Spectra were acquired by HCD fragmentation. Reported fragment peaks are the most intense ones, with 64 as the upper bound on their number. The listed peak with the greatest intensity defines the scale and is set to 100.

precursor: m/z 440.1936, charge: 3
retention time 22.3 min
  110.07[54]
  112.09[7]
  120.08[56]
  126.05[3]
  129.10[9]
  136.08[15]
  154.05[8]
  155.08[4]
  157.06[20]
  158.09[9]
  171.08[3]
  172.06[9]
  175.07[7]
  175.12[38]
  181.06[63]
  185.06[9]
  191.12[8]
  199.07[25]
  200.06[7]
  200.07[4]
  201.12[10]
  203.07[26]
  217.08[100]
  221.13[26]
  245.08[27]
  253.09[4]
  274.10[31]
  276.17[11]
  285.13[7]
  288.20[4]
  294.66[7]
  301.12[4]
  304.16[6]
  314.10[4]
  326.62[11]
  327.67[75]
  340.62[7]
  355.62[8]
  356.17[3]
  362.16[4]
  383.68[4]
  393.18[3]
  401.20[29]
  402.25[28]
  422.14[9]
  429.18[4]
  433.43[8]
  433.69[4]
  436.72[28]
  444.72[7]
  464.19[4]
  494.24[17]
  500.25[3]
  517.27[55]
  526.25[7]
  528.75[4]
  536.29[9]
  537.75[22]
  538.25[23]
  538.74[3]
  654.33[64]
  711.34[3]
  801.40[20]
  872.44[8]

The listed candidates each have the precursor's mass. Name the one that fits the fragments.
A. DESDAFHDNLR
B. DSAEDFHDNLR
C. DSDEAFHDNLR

Best fit: A

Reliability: confident
Peaks accounted for: 175.12 is y_1; 288.20 is y_2; 402.25 is y_3; 517.27 is y_4; 654.33 is y_5; 327.67 is y_5²⁺; 801.40 is y_6; 401.20 is y_6²⁺; 872.44 is y_7; 436.72 is y_7²⁺; 494.24 is y_8²⁺; 537.75 is y_9²⁺; 245.08 is b_2; 158.09 is y_1-NH3; 500.25 is y_4-NH3; 528.75 is y_9-H2O²⁺; 314.10 is b_3-H2O; 217.08 is a_2; 175.07 is internal SD-CO; 185.06 is internal SD-H2O; 203.07 is internal SD; 253.09 is internal HD; 274.10 is internal SDA; 285.13 is internal FH; 110.07 is H immonium; 112.09 is R-NH3 immonium; 120.08 is F immonium; 538.25 is y_9²⁺ iso1